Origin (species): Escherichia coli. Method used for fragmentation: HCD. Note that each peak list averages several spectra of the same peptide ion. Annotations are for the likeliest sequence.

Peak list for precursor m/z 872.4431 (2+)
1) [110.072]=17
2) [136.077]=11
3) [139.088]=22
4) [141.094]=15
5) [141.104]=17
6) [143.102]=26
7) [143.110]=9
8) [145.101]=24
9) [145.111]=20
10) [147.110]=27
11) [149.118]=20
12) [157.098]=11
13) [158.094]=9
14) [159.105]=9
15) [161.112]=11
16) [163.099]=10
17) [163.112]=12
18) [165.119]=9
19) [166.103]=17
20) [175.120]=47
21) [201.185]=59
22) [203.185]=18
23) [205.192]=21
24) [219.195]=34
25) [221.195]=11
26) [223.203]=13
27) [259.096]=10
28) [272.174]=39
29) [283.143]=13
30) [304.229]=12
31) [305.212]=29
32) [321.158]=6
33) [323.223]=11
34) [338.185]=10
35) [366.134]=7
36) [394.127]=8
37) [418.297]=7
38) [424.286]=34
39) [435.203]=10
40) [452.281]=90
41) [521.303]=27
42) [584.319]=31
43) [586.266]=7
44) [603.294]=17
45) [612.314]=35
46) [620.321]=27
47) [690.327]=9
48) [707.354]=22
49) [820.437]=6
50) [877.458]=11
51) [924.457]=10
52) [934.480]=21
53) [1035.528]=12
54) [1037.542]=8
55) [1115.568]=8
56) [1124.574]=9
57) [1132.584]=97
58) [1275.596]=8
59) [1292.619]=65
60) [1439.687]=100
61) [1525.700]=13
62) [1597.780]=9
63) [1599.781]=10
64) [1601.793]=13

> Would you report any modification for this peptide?
Yes, list an iTRAQ 8-plex tag on the N-terminus and carbamidomethylation on C2.

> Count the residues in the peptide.
Peptide length = 13 residues.

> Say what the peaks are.
136.08 Y immonium | 158.09 y1-NH3 | 175.12 y1 | 283.14 int(PAN) | 305.21 cleaved tag | 321.16 y2-NH3 | 338.19 y2 | 424.29 a1 | 435.20 y3-NH3 | 452.28 b1 | 584.32 a2 | 603.29 y5-NH3 | 612.31 b2 | 620.32 y5 | 690.33 y6-NH3 | 707.35 y6 | 820.44 y7 | 877.46 y8 | 924.46 b6 | 934.48 y9 | 1035.53 y10 | 1037.54 b7 | 1115.57 y11-NH3 | 1124.57 b8 | 1132.58 y11 | 1275.60 y12-NH3

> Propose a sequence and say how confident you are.
[+304.2054]-FC[+57.0215]PTGGISPANYR (99%)